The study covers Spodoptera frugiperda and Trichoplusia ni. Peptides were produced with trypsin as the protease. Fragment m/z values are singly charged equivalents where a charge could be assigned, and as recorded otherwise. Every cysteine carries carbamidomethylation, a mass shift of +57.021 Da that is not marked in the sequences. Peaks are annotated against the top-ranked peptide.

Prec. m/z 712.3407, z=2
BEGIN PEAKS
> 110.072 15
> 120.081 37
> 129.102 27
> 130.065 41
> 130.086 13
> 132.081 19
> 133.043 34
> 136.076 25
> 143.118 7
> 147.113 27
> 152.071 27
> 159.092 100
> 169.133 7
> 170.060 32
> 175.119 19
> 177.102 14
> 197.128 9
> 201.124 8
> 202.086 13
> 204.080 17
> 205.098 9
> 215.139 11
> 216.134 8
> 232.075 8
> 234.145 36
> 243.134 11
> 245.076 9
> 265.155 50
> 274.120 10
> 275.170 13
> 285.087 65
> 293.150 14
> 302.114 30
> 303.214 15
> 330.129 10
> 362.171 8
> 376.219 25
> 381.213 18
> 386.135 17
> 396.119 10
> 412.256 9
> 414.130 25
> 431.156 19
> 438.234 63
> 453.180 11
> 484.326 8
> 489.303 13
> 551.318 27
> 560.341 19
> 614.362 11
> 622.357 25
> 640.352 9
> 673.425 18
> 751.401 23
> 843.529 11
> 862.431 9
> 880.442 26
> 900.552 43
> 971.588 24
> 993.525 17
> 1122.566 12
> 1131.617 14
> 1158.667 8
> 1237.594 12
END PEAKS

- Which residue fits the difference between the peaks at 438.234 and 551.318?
  The gap comes to 113.084. The residue that fits is leucine or isoleucine (L/I), residue mass 113.084.

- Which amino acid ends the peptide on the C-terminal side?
  Lysine [K].

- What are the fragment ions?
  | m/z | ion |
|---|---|
| 120.081 | immonium F |
| 129.102 | y1-H2O |
| 130.086 | y1-NH3 |
| 147.113 | y1 |
| 159.092 | immonium W |
| 216.134 | y2-H2O |
| 234.145 | y2 |
| 274.120 | a2 |
| 302.114 | b2 |
| 330.129 | internal EEA |
| 381.213 | y3 |
| 431.156 | b3 |
| 438.234 | y4 |
| 551.318 | y5 |
| 622.357 | y6 |
| 751.401 | y7 |
| 862.431 | y8-H2O |
| 880.442 | y8 |
| 993.525 | y9 |
| 1122.566 | y10 |
| 1237.594 | y11 |

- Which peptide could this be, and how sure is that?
  WDELEEAIGFSK
Estimated probability: 0.99
Other contenders: none in contention

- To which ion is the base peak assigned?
  The identity of the m/z 159.092 peak is immonium W: the immonium ion of tryptophan.

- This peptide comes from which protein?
  Poly(A)-specific ribonuclease PARN isoform X1 (LOC118264646, A0A9R0E7Q0, Spodoptera frugiperda), residues 243 to 254 (not unique: other genes encoding it, 1).

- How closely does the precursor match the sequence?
  We calculate m/z 712.3406, so the error is +0.1 ppm.